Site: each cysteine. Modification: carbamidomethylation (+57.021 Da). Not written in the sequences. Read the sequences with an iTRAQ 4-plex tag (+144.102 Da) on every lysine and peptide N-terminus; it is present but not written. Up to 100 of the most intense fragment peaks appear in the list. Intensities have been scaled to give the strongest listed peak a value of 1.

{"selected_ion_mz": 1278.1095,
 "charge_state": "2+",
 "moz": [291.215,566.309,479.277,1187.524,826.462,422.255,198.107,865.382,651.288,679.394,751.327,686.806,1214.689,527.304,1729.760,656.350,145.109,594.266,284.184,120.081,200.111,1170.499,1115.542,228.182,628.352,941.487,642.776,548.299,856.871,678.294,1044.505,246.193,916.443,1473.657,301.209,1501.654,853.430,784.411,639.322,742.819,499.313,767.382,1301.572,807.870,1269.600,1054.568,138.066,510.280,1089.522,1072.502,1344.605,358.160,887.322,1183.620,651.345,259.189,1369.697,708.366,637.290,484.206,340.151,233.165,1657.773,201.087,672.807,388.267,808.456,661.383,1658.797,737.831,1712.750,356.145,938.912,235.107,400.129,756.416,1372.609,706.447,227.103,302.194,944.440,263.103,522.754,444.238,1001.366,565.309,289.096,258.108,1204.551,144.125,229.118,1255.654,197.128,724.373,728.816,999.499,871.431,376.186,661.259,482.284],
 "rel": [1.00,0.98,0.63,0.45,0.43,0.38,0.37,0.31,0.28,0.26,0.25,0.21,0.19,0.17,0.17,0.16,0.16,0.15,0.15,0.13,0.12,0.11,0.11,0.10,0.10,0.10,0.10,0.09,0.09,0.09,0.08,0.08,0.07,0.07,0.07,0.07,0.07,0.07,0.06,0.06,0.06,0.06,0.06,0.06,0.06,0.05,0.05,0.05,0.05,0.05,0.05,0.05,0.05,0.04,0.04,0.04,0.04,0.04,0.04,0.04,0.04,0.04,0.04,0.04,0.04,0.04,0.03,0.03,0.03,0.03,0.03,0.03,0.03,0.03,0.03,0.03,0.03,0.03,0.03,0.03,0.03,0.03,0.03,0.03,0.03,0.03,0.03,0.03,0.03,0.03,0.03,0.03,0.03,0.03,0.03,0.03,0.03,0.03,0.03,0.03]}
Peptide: RPEEQCQDNAELDFISGMK (secure)
Elemental formula: C101[13C]6H171N29[15N]2O37S2
Calculated mass: 2554.2036 Da
Bond coverage: 17 of 18
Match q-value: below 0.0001
Order not shown by the fragments: P2-E3
Ion assignments:
* 291.22 = y1
* 422.26 = y2
* 479.28 = y3
* 566.31 = y4
* 679.39 = y5
* 826.46 = y6
* 941.49 = y7
* 1054.57 = y8
* 1183.62 = y9
* 301.21 = b1
* 527.30 = b3
* 656.35 = b4
* 784.41 = b5
* 944.44 = b6
* 1072.50 = b7
* 1187.52 = b8
* 1301.57 = b9
* 651.29 = b9 2+
* 1372.61 = b10
* 686.81 = b10 2+
* 1501.65 = b11
* 751.33 = b11 2+
* 807.87 = b12 2+
* 1729.76 = b13
* 865.38 = b13 2+
* 938.91 = b14 2+
* 548.30 = y4-H2O
* 661.38 = y5-H2O
* 808.46 = y6-H2O
* 510.28 = b3-NH3
* 639.32 = b4-NH3
* 767.38 = b5-NH3
* 1170.50 = b8-NH3
* 642.78 = b9-NH3 2+
* 678.29 = b10-NH3 2+
* 742.82 = b11-NH3 2+
* 856.87 = b13-NH3 2+
* 499.31 = a3
* 628.35 = a4
* 756.42 = a5
* 916.44 = a6
* 1044.51 = a7
* 1344.61 = a10
* 1473.66 = a11
* 1269.60 = parent-NH3 2+
* 201.09 = int(AE)
* 227.10 = int(PE)
* 229.12 = int(LD)
* 235.11 = int(DF-CO)
* 258.11 = int(EQ)
* 263.10 = int(DF)
* 289.10 = int(QC)
* 340.15 = int(ELD-H2O)
* 356.15 = int(PEE)
* 358.16 = int(ELD)
* 376.19 = int(LDF)
* 484.21 = int(PEEQ)
* 120.08 = imm(F)
* 145.11 = cleaved tag

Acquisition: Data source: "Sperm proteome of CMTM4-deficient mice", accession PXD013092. The sample comes from Mus musculus. Sample details: material: sperm; itraq mix: Cmtm4 knockout and wild type. The digestion used trypsin. Which instrument? Q Exactive.